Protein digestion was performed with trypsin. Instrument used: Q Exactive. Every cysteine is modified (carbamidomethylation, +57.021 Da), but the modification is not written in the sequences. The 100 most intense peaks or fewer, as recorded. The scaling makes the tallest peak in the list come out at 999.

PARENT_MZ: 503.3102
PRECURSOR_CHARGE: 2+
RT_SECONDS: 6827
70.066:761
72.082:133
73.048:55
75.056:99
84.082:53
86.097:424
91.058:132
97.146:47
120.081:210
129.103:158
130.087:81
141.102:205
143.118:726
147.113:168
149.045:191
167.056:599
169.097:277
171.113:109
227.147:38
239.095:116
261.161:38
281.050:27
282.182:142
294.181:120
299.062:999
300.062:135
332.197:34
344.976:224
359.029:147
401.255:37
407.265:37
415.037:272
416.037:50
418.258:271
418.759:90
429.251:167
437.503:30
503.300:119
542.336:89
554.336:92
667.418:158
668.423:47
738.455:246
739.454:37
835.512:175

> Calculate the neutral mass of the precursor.
With 1.00728 as the proton mass, (m/z − 1.00728) × 2 = 1004.606 Da.

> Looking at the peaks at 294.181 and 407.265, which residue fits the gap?
Subtraction gives 113.084, which matches the residue mass of leucine or isoleucine (L/I) (113.084).

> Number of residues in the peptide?
Number of residues: 9.

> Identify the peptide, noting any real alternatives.
#1 GIPALFLFK (high, 99%)

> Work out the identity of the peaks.
70.066 (imm(P)) | 84.082 (imm(K-NH3)) | 86.097 (imm(L/I)) | 120.081 (imm(F)) | 129.103 (y1-H2O+) | 130.087 (y1-NH3+) | 141.102 (int. PA-CO) | 143.118 (a2+) | 147.113 (y1+) | 169.097 (int. PA) | 171.113 (b2+) | 261.161 (int. LF) | 282.182 (int. IPA) | 294.181 (y2+) | 332.197 (int. ALF) | 407.265 (y3+) | 418.258 (y7++) | 418.759 (y7++ 13C) | 429.251 (int. PALF) | 542.336 (int. PALFL) | 554.336 (y4+) | 667.418 (y5+) | 668.423 (y5+ 13C) | 738.455 (y6+) | 739.454 (y6+ 13C) | 835.512 (y7+)

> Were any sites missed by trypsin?
No missed sites.